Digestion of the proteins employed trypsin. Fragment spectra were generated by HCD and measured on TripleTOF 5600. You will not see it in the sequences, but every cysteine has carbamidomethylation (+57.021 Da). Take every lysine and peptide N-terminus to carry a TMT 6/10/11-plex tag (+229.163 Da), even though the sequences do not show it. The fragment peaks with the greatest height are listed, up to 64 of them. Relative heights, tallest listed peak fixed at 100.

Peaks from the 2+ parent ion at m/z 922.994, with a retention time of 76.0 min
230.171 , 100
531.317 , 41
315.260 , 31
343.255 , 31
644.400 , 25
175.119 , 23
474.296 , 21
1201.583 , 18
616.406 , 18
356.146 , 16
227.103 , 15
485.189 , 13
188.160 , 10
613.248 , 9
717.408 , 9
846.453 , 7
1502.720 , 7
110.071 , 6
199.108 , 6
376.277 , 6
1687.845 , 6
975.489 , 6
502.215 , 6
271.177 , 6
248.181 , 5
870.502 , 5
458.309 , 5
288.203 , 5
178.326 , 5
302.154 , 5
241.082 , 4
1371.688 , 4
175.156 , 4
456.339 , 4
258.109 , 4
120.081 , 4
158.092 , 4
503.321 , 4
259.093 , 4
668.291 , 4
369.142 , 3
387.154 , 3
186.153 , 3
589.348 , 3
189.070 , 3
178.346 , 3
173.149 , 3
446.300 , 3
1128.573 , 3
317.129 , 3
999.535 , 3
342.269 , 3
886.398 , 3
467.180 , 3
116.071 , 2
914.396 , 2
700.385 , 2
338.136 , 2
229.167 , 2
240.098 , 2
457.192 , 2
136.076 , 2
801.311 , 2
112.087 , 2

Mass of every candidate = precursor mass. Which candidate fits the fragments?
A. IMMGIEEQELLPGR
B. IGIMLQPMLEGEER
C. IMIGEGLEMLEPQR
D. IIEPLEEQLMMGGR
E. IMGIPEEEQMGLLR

Chosen: E (IMGIPEEEQMGLLR). Count the b and y ions that match: 5 for A, 5 for B, 7 for C, 4 for D and 17 for E.

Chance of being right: 0.99
Ion assignments: 230.171 (whole tag), 531.317 (b3), 315.260 (a1), 343.255 (b1), 644.400 (b4), 175.119 (y1), 474.296 (b2), 1201.583 (y10), 616.406 (a4), 356.146 (int. PEE), 227.103 (int. PE), 485.189 (int. PEEE), 613.248 (int. PEEEQ), 717.408 (y6), 846.453 (y7), 1502.720 (y13), 199.108 (int. PE-CO), 975.489 (y8), 271.177 (y2-NH3), 870.502 (b6), 458.309 (y4), 288.203 (y2), 302.154 (int. MGI), 241.082 (int. EE-H2O), 1371.688 (y12), 258.109 (int. EQ), 158.092 (y1-NH3), 503.321 (a3), 259.093 (int. EE), 369.142 (int. EEQ-H2O), 387.154 (int. EEQ), 589.348 (y5), 189.070 (int. MG), 446.300 (a2), 1128.573 (b8), 317.129 (int. QMG), 999.535 (b7), 700.385 (y6-NH3), 338.136 (int. PEE-H2O), 240.098 (int. EQ-H2O), 112.087 (R-NH3 immonium)